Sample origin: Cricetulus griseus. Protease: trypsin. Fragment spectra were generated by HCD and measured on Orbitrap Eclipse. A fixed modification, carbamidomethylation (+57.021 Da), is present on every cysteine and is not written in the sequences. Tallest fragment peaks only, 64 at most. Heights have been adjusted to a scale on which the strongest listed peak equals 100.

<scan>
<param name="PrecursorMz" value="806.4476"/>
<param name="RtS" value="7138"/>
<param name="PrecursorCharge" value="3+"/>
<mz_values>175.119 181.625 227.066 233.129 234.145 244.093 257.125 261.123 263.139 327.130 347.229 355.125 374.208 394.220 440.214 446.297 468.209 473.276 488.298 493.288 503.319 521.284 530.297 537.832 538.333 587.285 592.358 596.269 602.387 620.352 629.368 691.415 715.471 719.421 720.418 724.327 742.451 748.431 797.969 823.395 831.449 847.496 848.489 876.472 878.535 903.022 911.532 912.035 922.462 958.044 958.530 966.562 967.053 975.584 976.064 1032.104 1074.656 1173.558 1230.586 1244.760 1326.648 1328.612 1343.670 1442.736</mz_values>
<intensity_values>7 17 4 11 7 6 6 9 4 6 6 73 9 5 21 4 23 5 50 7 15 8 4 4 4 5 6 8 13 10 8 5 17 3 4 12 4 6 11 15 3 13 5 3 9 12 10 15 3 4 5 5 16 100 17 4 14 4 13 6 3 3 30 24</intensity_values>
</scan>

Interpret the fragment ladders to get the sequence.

The 3+ precursor ion, m/z 806.4476, has neutral mass 2416.321 Da.

y series read C-terminus first; origin at water plus a proton (19.018):
y2 234.145: +215.127 = a gap, perhaps K + S
y3 347.229: +113.084 = L/I
y4 446.297: +99.068 = V
y5 503.319: +57.022 = G
y6 602.387: +99.068 = V
y7 715.471: +113.084 = L/I
y8 878.535: +163.064 = Y
y9 975.584: +97.049 = P
y10 1074.656: +99.072 = V
y12 1244.760: +170.104 = a gap, perhaps A + V, or G + L/I
The gap from the last y ion to the whole peptide (MH+) is 1172.57, which corresponds to an unresolved gap

b ladder, read from the N-terminal end, beginning with a proton (1.007):
b? 227.066: +226.059 = an unresolved gap
b? 355.125: +128.059 = Q
b? 468.209: +113.084 = L/I
b? 596.269: +128.060 = Q
b? 724.327: +128.058 = Q
b? 823.395: +99.068 = V
b? 922.462: +99.067 = V
b? 1173.558: +251.096 = a gap, perhaps H + N
b? 1230.586: +57.028 = G
b? 1343.670: +113.084 = L/I
b? 1442.736: +99.066 = V

That gives [226.059]QLQQVV[251.096]GLVPYLVGVL[215.127]; these steps do not settle the rest. Any L could be I.

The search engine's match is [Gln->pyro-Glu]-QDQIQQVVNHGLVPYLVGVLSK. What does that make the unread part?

226.059 = [Gln->pyro-Glu]-QD (calculated 226.059)
251.096 = NH (calculated 251.102)
215.127 = SK (calculated 215.127)
Total: 2416.311 Da calculated, 2416.321 Da from the precursor.

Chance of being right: 99%
Fragment matches: y9 = 975.584, b3 = 355.125, y9++ = 488.298, b12 = 1343.670, b13 = 1442.736, b4 = 468.209, a4 = 440.214, y7 = 715.471, y18-NH3++ = 967.053, y17++ iso1 = 912.035, y5 = 503.319, b7 = 823.395, y10 = 1074.656, y16++ = 847.496, b11 = 1230.586, y6 = 602.387, b6 = 724.327, y17-NH3++ = 903.022, y15++ = 797.969, internal PY-CO = 233.129, y17++ = 911.532, internal PY = 261.123, y8 = 878.535, internal PYL = 374.208, internal PYLVGV = 629.368, b5 = 596.269, y2 = 234.145, y3 = 347.229, a3 = 327.130, internal DQ = 244.093, internal QQ = 257.125, y14++ = 748.431, y12 = 1244.760, y13++ = 691.415, y18-H2O++ = 966.562, internal LVPY = 473.276, b10++ = 587.285, b10 = 1173.558, internal PYLVG = 530.297, b2 = 227.066, y19++ = 1032.104, y10++ iso1 = 538.333, y4 = 446.297, y10++ = 537.832, b8 = 922.462, b12-NH3 = 1326.648